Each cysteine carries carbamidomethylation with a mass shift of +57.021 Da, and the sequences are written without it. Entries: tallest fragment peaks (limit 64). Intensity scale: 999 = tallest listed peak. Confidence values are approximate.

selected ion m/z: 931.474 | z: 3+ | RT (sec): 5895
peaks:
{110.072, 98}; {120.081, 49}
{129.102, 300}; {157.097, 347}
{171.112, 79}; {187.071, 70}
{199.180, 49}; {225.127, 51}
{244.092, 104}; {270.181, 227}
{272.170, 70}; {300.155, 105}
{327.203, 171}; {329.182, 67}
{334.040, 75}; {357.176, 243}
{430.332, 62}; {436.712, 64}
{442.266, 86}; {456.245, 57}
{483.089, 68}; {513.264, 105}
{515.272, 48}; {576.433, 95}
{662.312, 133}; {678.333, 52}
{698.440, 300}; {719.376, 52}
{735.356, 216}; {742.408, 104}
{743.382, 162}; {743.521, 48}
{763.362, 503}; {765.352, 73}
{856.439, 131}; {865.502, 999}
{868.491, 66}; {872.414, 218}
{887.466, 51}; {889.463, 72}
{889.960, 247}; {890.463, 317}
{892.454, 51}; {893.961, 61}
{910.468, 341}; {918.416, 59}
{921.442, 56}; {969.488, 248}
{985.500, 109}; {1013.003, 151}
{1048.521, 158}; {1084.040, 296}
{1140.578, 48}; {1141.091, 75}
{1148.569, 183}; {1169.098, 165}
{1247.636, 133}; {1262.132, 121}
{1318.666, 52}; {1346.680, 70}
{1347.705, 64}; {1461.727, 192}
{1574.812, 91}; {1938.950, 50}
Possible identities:
* (carb)-ILGEGIAASPEHIDVVYLHGYGWPR | almost certain, 99%
PTMs: carbamylation on the N-terminus
Elemental formula: C129H190N34O36
Theoretical neutral mass: 2791.4082 Da
Explained intensity: 51%
Bond coverage: 20 of 24
Protein match: Peroxisomal bifunctional enzyme (EHHADH, Q08426)
Protein positions: 634-658
Species: Homo sapiens
Order not shown by the fragments: P10-E11, D14-V15, G22-W23, P24-R25
Annotation: imm(H) (110.072), a1 (129.102), b1 (157.097), internal LG (171.112), internal GE (187.071), internal GEG (244.092), b2 (270.181), y2 (272.170), internal LGE (300.155), b3 (327.203), internal LGEG (357.176), y7++ (436.712), b4 (456.245), b5 (513.264), y4 (515.272), y5 (678.333), y6 (735.356), y14++ (856.439), y7 (872.414), y16++ (969.488), y8 (985.500), y17++ (1013.003), y18++ (1048.521), y19++ (1084.040), y20++ (1140.578), y9 (1148.569), y21++ (1169.098), y10 (1247.636), y23++ (1262.132), y24++ (1318.666), y12 (1461.727), y13 (1574.812)

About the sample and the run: Sample origin: Homo sapiens. Recorded for this sample: material: liver tissue; method: LC-MS/MS, Q Exactive HF. The peptides come from proteins digested with trypsin. Fragmentation = HCD.